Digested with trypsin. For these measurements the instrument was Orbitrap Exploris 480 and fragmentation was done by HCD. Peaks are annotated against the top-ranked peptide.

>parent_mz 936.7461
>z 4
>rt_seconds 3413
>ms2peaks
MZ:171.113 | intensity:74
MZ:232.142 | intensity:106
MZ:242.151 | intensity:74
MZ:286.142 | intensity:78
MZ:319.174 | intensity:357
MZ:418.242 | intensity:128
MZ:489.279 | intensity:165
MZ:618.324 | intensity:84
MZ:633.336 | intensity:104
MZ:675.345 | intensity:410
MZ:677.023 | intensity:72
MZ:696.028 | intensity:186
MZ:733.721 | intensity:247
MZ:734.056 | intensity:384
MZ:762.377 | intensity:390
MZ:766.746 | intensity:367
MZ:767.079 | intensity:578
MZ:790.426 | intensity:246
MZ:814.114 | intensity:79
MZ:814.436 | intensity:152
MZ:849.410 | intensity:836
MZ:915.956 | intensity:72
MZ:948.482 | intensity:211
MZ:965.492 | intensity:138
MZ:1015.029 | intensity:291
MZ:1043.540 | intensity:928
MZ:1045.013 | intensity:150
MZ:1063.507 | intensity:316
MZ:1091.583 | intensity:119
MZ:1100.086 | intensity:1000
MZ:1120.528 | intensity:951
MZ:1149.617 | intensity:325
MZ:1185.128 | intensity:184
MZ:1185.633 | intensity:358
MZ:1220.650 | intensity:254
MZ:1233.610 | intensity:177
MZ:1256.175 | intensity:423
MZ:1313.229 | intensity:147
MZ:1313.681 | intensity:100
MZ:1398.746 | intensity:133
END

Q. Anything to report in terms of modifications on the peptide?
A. No.

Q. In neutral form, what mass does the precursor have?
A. 3742.955 Da; that is (m/z − 1.00728) times 4.

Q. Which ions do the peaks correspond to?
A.
ion	m/z
GI internal	171.11
y2	232.14
VAA internal	242.15
VDA internal	286.14
y3	319.17
y4	418.24
y5	489.28
y6	618.32
b5	633.34
y7	675.35
b18+++	677.02
b19+++	696.03
b20+++	733.72
b20+++ iso1	734.06
y8	762.38
b21+++	766.75
b21+++ iso1	767.08
b22+++	790.43
b23+++	814.11
y9	849.41
b16++	915.96
y10	948.48
b17++	965.49
b18++	1015.03
b19++	1043.54
y11	1063.51
b20++	1100.09
y12	1120.53
b21++	1149.62
b22++	1185.13
b22++ iso1	1185.63
b23++	1220.65
y13	1233.61
b24++	1256.18
b27++	1398.75

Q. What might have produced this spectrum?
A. YRVVDATQSPEDVVRDVVGIVAAALGDVSSGEAVSGR
Confidence: 0.98

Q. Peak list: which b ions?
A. b5, b16, b17, b18, b19, b20, b21, b22, b23, b24 and b27.